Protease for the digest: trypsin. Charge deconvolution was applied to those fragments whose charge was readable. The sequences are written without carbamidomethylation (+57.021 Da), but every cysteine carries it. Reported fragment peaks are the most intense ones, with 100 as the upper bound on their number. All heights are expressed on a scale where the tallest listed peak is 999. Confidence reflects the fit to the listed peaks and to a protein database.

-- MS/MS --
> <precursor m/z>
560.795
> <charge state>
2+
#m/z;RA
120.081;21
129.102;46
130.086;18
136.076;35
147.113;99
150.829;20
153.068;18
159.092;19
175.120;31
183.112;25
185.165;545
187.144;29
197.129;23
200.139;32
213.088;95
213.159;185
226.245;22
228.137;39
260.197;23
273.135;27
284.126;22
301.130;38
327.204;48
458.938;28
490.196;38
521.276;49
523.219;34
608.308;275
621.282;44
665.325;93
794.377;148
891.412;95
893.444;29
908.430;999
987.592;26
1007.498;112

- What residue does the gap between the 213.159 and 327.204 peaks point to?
  The step is 114.045; asparagine (N) has residue mass 114.043 and matches it.

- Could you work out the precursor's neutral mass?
  It comes to 1119.575 Da, via (m/z − 1.00728) × 2.

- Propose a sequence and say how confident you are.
  1. LVNWSCTLK, almost certain, 99%

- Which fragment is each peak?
  - y(1)-H2O, 129.102
- y(1)-NH3, 130.086
- y(1), 147.113
- W immonium, 159.092
- a(2), 185.165
- b(2), 213.159
- y(2), 260.197
- internal NW-CO, 273.135
- internal NW, 301.130
- b(3), 327.204
- y(4), 521.276
- y(5), 608.308
- y(7), 908.430
- y(8), 1007.498

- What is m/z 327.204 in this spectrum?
  The peak at m/z 327.204 is assigned to b(3), which represents the first 3 residues (LVN), charge 1+.